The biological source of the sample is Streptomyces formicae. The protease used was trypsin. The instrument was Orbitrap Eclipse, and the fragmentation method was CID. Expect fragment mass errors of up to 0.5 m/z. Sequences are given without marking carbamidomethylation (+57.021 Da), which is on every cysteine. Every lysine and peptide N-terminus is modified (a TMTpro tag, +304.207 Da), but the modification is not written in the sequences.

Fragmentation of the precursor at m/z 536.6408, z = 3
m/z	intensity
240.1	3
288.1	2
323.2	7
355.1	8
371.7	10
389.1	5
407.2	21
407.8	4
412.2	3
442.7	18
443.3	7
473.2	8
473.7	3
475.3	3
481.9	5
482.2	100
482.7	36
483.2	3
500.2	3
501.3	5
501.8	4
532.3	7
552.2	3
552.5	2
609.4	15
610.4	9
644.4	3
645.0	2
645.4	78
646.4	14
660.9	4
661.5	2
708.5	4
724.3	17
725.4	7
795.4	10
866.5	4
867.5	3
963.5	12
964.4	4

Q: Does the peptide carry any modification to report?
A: No modifications to list.

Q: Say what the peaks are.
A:
288.1	y2
371.7	b5 2+
407.2	b6 2+
442.7	b7 2+
473.2	y9-H2O 2+
475.3	b2
482.2	y9 2+
500.2	b8 2+
532.3	b3
552.2	y4
609.4	y5
645.4	b4
646.4	b4 isotope
660.9	b11 2+
708.5	b12-H2O 2+
724.3	y6
725.4	y6 isotope
795.4	y7 or b6-H2O
963.5	y9
964.4	y9 isotope

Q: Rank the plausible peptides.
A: AVGLPAADGYTLR
Posterior probability: 99%

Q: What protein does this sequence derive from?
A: Alpha-galactosidase (KY5_0888, A0A291Q335), residues 386 to 398.

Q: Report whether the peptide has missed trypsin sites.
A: No, none.